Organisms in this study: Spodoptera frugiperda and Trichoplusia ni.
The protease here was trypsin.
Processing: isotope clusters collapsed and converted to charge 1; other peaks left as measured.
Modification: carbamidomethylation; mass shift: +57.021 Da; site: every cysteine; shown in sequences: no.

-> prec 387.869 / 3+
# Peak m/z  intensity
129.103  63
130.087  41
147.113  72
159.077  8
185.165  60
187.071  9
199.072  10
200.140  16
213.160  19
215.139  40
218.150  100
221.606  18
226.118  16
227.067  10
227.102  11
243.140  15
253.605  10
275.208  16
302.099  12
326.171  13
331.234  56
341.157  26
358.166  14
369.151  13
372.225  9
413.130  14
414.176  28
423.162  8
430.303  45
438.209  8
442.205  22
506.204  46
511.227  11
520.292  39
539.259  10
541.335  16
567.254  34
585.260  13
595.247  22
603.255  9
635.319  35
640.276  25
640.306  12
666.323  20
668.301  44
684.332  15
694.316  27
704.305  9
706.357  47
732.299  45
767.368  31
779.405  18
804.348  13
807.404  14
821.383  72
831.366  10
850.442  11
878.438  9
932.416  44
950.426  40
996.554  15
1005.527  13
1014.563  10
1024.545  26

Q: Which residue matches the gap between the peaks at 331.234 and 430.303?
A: The separation is 99.069, consistent with valine (V) at residue mass 99.068.

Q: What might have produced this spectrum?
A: M(ox)SRDPEVIAK
Certainty: confident
Other contenders: none close

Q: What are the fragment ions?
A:
218.150	y2
147.113	y1
129.103	y1-H2O
331.234	y3
506.204	b4
430.303	y4
732.299	b6
668.301	b6-CH4SO
130.087	y1-NH3
767.368	b7-CH4SO
442.205	b4-CH4SO
541.335	y5-H2O
200.140	y2-H2O
996.554	y9-H2O
326.171	internal-PEV
253.605	b4 2+
1014.563	y9
539.259	b5-CH4SO
831.366	b7
704.305	a6
603.255	b5

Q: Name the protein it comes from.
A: La protein homolog (LOC113506909, A0A7E5WXI8, Trichoplusia ni), residues 75 to 84.

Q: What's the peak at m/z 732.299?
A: The ion at m/z 732.299 is b6, corresponding to the first 6 residues (MSRDPE), charge 1+.